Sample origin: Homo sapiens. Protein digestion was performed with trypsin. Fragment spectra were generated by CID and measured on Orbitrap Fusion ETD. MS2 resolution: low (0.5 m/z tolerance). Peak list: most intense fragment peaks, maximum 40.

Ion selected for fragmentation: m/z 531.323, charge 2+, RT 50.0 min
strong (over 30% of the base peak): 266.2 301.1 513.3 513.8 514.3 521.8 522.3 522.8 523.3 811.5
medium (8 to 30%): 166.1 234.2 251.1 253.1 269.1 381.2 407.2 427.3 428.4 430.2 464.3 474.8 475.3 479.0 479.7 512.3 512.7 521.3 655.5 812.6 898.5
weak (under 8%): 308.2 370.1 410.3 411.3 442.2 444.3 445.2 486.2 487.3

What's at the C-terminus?
Lysine [K].

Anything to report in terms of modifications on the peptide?
The answer is yes: an iTRAQ 8-plex tag on K7.

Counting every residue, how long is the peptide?
7 residues long.

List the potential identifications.
IHGVGFK[+304.2054] 98%

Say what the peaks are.
* 234.2 = b2-17
* 251.1 = b2
* 308.2 = b3
* 407.2 = b4
* 464.3 = b5
* 475.3 = y6^2
* 522.8 = precursor-18^2
* 655.5 = y3
* 811.5 = y5
* 812.6 = y5 isotope